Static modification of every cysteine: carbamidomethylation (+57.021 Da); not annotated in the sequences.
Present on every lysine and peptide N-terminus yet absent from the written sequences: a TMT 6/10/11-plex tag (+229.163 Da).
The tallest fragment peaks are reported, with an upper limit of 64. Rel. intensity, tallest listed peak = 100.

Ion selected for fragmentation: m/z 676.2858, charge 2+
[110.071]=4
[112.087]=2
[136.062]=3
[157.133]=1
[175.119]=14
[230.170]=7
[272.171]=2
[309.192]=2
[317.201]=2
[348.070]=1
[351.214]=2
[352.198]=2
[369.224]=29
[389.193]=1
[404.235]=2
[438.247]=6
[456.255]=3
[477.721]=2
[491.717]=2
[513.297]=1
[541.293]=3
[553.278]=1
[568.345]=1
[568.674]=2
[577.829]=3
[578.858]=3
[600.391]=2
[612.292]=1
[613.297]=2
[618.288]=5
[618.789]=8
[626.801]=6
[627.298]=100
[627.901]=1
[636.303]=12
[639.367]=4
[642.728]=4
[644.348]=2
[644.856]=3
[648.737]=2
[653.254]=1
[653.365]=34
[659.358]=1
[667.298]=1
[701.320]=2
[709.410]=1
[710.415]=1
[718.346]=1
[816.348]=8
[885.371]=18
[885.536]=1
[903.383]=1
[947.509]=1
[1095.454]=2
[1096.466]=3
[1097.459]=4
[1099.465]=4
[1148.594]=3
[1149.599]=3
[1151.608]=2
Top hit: SSHCDS(ph)PPR - 0.99
Theoretical neutral mass: 1350.5591 Da
Precursor mass error: -1.5 ppm
Backbone bonds with an ion: 8 of 8
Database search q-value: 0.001
Species: Mus musculus
Observed mass: 1350.557 Da
Identified fragments: y1+ = 175.119, y2+ = 272.171, y3+ = 369.224, b1+ = 317.201, b2+ = 404.235, b3+ = 541.293, b4+ = 701.320, b5+ = 816.348, y3-H2O+ = 351.214, y3-NH3+ = 352.198, y4-H3PO4+ = 438.247, y5-H3PO4+ = 553.278, b6-H3PO4+ = 885.371, b7-H3PO4++ = 491.717, a3+ = 513.297, precursor-H3PO4++ = 627.298, Imm-H = 110.071, Imm-R-NH3 = 112.087, intact tag = 230.170

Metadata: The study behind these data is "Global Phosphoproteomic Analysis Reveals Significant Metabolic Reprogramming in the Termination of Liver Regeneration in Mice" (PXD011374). The specimen is from Mus musculus. Experimental condition: material: liver; extract: phosphopeptides (IMAC enrichment). The peptides result from digestion with trypsin. Instrument: Q Exactive Plus, HCD.